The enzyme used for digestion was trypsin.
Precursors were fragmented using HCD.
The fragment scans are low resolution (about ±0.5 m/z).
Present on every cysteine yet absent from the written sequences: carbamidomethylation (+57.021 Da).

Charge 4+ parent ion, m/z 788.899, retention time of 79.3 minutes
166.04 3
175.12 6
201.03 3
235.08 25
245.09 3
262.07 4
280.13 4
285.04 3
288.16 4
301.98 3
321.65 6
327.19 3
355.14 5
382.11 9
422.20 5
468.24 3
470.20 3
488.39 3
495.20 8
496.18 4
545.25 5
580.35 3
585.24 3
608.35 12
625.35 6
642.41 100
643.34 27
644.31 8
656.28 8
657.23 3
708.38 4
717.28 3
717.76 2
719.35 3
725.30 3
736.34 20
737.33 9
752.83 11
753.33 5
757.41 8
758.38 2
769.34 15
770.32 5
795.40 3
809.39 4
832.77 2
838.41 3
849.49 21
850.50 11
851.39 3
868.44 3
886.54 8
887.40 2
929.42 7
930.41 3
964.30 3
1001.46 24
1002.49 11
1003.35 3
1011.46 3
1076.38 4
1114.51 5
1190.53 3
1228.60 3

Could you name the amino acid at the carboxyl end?
Arginine, symbol R.

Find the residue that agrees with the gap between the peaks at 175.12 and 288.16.
The gap is 113.04, which matches leucine or isoleucine (L/I), residue mass 113.08.

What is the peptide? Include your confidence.
PHFIIQIPEKDDAICFNIDEDPGTVLR
Confidence: 99%
Next best: n/a

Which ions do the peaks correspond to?
175.12 (y1), 235.08 (b2), 288.16 (y2), 321.65 (y6²⁺), 382.11 (b3), 488.39 (y4), 495.20 (b4), 545.25 (y5), 580.35 (a5), 608.35 (b5), 625.35 (y6-NH3), 642.41 (y6), 643.34 (y6 13C), 719.35 (b6-NH3), 736.34 (b6), 737.33 (b6 13C), 752.83 (b13²⁺), 757.41 (y7), 758.38 (y7 13C), 809.39 (b14²⁺), 849.49 (b7), 850.50 (b7 13C), 868.44 (y8-H2O), 886.54 (y8), 887.40 (y8 13C), 1001.46 (y9), 1002.49 (y9 13C), 1114.51 (y10), 1228.60 (y11)